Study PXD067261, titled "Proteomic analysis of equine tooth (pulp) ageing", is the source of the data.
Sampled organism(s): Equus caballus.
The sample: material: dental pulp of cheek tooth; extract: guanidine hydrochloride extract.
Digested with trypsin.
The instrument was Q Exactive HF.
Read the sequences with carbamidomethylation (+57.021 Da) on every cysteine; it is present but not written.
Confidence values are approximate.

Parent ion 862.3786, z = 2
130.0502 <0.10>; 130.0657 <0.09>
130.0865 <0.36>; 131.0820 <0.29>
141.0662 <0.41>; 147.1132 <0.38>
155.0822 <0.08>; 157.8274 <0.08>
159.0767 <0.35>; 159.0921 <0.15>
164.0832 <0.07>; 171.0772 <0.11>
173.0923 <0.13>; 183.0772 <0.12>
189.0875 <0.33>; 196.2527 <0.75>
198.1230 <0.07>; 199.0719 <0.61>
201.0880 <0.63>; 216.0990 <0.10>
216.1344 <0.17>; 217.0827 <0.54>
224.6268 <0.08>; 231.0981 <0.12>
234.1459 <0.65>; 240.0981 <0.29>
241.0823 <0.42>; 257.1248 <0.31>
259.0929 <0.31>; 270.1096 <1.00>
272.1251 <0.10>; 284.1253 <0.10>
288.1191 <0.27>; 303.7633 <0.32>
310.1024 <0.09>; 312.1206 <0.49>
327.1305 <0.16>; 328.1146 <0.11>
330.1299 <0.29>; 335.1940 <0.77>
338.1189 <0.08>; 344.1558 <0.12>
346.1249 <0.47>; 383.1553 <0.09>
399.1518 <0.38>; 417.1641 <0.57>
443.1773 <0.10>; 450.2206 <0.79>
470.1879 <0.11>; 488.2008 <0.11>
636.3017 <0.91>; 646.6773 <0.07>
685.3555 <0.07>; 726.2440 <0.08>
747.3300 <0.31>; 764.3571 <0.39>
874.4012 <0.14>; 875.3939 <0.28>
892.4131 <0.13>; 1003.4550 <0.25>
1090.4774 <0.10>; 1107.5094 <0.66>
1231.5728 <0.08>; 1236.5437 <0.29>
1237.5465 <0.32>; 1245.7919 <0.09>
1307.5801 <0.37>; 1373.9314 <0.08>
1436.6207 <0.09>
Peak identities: {"147.1132": "y(1)", "234.1459": "y(2)", "335.1940": "y(3)", "450.2206": "y(4)", "636.3017": "y(5)", "764.3571": "y(6)", "892.4131": "y(7)", "1107.5094": "y(9)", "1236.5437": "y(10)", "1307.5801": "y(11)", "1436.6207": "y(12)", "159.0767": "b(2)", "288.1191": "b(3)", "417.1641": "b(4)", "488.2008": "b(5)", "130.0865": "y(1)-NH3", "216.1344": "y(2)-H2O", "747.3300": "y(6)-NH3", "874.4012": "y(7)-H2O", "875.3939": "y(7)-NH3", "1003.4550": "y(8)-NH3", "1090.4774": "y(9)-NH3", "141.0662": "b(2)-H2O", "270.1096": "b(3)-H2O", "399.1518": "b(4)-H2O", "470.1879": "b(5)-H2O", "131.0820": "a(2)", "171.0772": "int TS-H2O", "173.0923": "int EA-CO", "183.0772": "int EA-H2O", "189.0875": "int TS", "199.0719": "int SE-H2O", "201.0880": "int EA", "216.0990": "int SQ", "217.0827": "int SE", "231.0981": "int EE-CO", "241.0823": "int EE-H2O", "257.1248": "int QQ", "259.0929": "int EE", "312.1206": "int EEA-H2O", "328.1146": "int SEE-H2O", "330.1299": "int EEA", "344.1558": "int SQQ", "346.1249": "int SEE", "159.0921": "Imm-W", "1237.5465": "y(10) M+1"}
Interpretation: ASEEAESQQQWDTSK
Match confidence: secure
Not ruled out: nothing close
Chemical formula: C70H106N20O31 | Calculated monoisotopic mass: 1722.7333 Da | Mass error: +5.4 ppm | Matched intensity: 84% | Bonds covered: 12 of 14 | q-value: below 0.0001 | Protein's organism: Equus caballus | Stretches of unproven order: A1-S2, S7-Q8